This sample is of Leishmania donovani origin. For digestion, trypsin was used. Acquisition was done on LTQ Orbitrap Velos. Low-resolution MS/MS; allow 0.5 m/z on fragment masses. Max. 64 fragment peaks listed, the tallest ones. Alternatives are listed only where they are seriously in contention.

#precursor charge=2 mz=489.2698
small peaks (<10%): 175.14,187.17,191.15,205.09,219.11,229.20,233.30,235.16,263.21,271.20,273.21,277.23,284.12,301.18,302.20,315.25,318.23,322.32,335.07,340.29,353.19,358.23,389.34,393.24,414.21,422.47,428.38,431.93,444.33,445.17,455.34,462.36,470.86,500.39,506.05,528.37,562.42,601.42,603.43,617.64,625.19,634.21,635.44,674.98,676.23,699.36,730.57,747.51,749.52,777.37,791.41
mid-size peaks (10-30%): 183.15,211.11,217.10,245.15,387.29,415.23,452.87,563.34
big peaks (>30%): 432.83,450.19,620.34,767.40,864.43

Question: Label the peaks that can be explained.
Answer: 175.14: y1 +R, 393.24: y3 +SM, 450.19: y4 +G, 563.34: y5 +L, 620.34: y6 +G, 767.40: y7 +F, 864.43: y8 +P, 432.83: y8 2+, 211.11: b2 +IP, 358.23: b3 +F, 415.23: b4 +G, 528.37: b5 +L, 749.52: y7-H2O, 340.29: b3-H2O, 183.15: a2, 387.29: a4, 500.39: a5, 217.10: y4-H2O 2+ or y4-NH3 2+

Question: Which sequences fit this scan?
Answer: IPFGLGSMR
Posterior probability: 99%

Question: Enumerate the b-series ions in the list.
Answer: b2, b3, b4 and b5.

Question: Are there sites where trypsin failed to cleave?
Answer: It has none.